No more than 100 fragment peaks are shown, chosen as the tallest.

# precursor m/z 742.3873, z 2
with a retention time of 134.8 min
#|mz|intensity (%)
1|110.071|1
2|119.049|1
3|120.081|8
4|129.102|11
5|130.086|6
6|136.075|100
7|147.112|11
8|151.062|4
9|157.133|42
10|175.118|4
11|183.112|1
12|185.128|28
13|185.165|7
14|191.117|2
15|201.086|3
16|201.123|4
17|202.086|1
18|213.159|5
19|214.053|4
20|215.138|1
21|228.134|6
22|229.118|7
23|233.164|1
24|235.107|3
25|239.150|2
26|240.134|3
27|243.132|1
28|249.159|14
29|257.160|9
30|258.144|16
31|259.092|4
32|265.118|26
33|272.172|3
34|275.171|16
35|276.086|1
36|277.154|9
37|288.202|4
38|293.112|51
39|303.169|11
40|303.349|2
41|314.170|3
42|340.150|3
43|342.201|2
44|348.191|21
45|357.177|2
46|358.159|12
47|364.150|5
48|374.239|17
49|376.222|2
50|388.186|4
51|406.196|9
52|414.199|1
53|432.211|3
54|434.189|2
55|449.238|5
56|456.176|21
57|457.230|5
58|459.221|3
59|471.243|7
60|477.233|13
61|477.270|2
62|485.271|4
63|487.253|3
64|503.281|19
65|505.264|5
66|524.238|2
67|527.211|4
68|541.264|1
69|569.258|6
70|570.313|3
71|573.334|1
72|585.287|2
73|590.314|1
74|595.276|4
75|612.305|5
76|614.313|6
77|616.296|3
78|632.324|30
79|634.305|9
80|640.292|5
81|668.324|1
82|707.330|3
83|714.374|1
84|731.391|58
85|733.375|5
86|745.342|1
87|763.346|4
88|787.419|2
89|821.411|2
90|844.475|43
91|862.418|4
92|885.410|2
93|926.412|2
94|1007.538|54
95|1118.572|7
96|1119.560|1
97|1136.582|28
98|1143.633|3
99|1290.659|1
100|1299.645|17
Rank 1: ALYEYIVEEVQK
Estimated confidence: very high
Next best: none
PTMs: none
Mass error: -0.4 ppm
Matched intensity: 85%
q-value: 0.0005
Measured neutral mass: 1482.760 Da
Stretches of unproven order: A1-L2
Annotated peaks: 147.11: y(1) | 275.17: y(2) | 374.24: y(3) | 503.28: y(4) | 632.32: y(5) | 731.39: y(6) | 844.48: y(7) | 1007.54: y(8) | 1136.58: y(9) | 1299.65: y(10) | 185.13: b(2) | 348.19: b(3) | 477.23: b(4) | 640.29: b(5) | 129.10: y(1)-H2O | 130.09: y(1)-NH3 | 257.16: y(2)-H2O | 258.14: y(2)-NH3 | 485.27: y(4)-H2O | 614.31: y(5)-H2O | 1118.57: y(9)-H2O | 1119.56: y(9)-NH3 | 459.22: b(4)-H2O | 157.13: a(2) | 449.24: a(4) | 612.31: a(5) | 733.38: parent-H2O++ | 185.17: int IV-CO | 201.12: int VE-CO | 213.16: int IV | 228.13: int VQ | 229.12: int VE | 249.16: int LY-CO | 259.09: int EE | 265.12: int YE-CO | 277.15: int LY | 293.11: int YE | 340.15: int VEE-H2O | 342.20: int IVE | 357.18: int EVQ | 358.16: int VEE | 376.22: int YIV | 388.19: int LYE-H2O | 406.20: int LYE | 456.18: int YEY | 457.23: int VEEV | 471.24: int IVEE | 505.26: int EYIV | 569.26: int LYEY | 136.08: immonium Y

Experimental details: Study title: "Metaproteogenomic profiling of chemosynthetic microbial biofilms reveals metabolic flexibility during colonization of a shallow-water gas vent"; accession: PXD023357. Experimental condition: organism: microbial mat metagenome (Epsilon- and Gammaproteobacteria); material: filamentous microbial biofilm; setting: shallow-water marine gas vent, about 3 m depth; extract: total protein, Laemmli buffer and urea, in-gel trypsin digest; method: label-free nanoLC-MS/MS, C18, Q Exactive HF, data-dependent acquisition. Digested with trypsin.